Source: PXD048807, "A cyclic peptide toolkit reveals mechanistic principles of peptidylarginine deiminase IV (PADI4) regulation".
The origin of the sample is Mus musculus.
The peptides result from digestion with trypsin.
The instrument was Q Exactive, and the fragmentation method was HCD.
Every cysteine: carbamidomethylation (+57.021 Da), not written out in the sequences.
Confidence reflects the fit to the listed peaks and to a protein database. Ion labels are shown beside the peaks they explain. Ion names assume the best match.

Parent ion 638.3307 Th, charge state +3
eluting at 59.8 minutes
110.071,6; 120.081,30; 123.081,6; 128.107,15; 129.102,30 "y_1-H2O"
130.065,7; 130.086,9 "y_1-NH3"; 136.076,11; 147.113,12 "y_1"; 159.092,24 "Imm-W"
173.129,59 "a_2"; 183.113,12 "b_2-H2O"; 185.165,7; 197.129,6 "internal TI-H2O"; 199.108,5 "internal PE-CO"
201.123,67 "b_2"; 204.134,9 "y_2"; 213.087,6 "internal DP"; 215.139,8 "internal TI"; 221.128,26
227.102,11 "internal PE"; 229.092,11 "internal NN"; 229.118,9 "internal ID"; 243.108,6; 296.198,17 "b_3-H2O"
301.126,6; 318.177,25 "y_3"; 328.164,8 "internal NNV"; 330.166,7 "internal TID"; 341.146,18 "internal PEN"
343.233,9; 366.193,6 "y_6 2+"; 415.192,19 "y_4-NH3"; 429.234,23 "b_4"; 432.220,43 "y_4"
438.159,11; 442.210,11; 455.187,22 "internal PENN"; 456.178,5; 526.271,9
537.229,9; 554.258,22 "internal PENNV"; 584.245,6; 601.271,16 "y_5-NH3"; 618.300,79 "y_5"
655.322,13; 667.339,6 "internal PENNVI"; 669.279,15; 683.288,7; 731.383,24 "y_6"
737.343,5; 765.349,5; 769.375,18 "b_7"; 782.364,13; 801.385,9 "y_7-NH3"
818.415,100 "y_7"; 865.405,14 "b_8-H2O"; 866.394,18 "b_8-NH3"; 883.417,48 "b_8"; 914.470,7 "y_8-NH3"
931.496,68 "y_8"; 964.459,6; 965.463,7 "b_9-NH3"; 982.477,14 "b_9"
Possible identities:
1. VTIDPENNVISIWNNGK: 99%
Modified residues: none
Elemental formula: C84H133N23O28
Calculated monoisotopic mass: 1911.9690 Da
Mass error: +0.6 ppm
Matched intensity: 79%
Backbone bonds with an ion: 12 of 16
Organism: Mus musculus
Observed mass: 1911.970 Da
Order not shown by the fragments: V1-T2, I3-D4, P5-N7